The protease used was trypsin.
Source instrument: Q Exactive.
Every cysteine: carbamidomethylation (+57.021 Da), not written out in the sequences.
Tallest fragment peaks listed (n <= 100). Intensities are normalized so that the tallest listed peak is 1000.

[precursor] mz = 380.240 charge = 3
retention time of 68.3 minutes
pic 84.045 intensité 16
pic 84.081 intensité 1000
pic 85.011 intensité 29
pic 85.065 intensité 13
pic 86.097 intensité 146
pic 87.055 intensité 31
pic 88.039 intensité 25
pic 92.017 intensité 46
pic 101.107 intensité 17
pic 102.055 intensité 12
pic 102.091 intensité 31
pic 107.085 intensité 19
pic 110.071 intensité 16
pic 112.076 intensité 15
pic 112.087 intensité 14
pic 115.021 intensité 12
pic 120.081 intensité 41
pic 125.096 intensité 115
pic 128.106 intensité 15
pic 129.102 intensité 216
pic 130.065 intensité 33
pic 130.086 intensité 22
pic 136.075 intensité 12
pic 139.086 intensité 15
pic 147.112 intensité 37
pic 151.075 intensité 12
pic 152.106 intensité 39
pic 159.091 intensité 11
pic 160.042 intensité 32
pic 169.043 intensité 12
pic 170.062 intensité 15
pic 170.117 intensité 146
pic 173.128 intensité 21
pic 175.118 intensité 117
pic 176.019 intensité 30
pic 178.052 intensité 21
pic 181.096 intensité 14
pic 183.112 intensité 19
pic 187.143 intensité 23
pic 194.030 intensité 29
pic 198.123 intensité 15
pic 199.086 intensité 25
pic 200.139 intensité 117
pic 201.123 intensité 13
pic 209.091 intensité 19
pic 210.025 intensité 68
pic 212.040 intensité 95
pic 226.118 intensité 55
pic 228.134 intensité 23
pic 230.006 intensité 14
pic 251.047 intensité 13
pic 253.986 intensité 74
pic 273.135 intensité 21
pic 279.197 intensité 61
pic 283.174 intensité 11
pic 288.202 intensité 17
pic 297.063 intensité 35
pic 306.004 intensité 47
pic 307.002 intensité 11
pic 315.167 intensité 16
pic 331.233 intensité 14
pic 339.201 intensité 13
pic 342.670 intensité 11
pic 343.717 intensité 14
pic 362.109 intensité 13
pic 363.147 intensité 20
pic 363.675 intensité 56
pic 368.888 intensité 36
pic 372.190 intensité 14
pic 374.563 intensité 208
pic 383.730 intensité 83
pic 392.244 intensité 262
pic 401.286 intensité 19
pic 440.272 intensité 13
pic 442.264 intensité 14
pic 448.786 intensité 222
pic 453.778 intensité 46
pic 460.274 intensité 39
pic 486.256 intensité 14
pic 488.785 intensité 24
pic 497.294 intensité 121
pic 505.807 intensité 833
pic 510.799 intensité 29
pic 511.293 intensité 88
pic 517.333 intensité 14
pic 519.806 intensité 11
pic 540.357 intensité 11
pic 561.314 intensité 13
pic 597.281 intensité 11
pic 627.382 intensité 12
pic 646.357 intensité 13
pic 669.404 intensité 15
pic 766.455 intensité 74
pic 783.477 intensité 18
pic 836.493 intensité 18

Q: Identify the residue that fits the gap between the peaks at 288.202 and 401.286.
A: Gap: 113.084 | Match: leucine or isoleucine (L/I) | Residue mass: 113.084

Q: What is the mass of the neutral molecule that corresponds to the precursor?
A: 1137.698 Da, which is the difference m/z − 1.00728 multiplied by 3.

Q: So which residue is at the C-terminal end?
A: R, that is, arginine.

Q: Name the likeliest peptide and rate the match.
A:
  KNLPERLLR (prob. 0.99)

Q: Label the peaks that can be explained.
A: {"y1+": 175.12, "y2+": 288.20, "y3+": 401.29, "y4++": 279.20, "y5++": 343.72, "y6+": 783.48, "y6++": 392.24, "y7++": 448.79, "y8++": 505.81, "y4-NH3+": 540.36, "y5-NH3+": 669.40, "y6-NH3+": 766.46, "y6-NH3++": 383.73, "y7-NH3++": 440.27, "y8-NH3++": 497.29, "b2-NH3+": 226.12, "b3-NH3+": 339.20, "a1+": 101.11, "p-NH3+++": 374.56, "internal-NL-CO": 200.14, "internal-NL": 228.13, "E-H2O immonium": 84.05, "K-NH3 immonium": 84.08, "L/I immonium": 86.10, "N immonium": 87.06, "E immonium": 102.06, "R-NH3 immonium": 112.09}

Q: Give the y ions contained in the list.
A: y1, y2, y3, y4, y5, y6, y7 and y8.

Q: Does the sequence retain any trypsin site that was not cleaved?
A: Cleavage did not occur after K1 and R6; the total is 2.